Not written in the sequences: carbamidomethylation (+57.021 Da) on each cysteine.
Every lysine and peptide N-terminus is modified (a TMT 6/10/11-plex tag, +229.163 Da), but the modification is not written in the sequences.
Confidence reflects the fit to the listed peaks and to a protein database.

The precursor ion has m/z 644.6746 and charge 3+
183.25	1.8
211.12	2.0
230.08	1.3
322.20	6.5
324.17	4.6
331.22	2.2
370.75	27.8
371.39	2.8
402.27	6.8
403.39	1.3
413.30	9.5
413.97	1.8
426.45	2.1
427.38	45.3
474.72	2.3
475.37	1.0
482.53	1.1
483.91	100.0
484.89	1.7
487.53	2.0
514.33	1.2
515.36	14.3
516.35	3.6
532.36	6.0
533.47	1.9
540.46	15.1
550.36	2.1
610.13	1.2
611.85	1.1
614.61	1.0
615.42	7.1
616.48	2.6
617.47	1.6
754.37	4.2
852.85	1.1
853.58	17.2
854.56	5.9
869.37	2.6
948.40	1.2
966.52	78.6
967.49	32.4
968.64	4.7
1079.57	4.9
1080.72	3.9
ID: TALQPLLPDGFDMER, 99%
Mods: only the fixed ones | Explained intensity: 87% | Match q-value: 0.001 | Neutral mass: 1931.002 Da | Residues the ladder does not order: G10-F11, D12-R15
Fragment ions: {"550.36": "y4", "754.37": "y6", "869.37": "y7", "966.52": "y8", "1079.57": "y9", "540.46": "y9++", "331.22": "b1", "402.27": "b2", "515.36": "b3", "322.20": "b4++", "370.75": "b5++", "853.58": "b6", "427.38": "b6++", "615.42": "a4", "483.91": "y8++ or b7++", "403.39": "b2 M+1", "516.35": "b3 M+1", "854.56": "b6 M+1", "967.49": "y8 M+1", "1080.72": "y9 M+1"}

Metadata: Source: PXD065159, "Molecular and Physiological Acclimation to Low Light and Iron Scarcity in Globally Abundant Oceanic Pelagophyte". Sampled organism(s): Pelagomonas calceolata. Conditions of this sample: strain: CCMP1756; material: cells; medium: Aquil synthetic seawater; mixed conditions: iron replete, deplete and resupply at high and low light, day and night, plus pooled reference; fraction: 10. Proteolysis was carried out with trypsin. Precursors were fragmented using CID; instrument: LTQ Orbitrap Velos. Expect fragment mass errors of up to 0.5 m/z.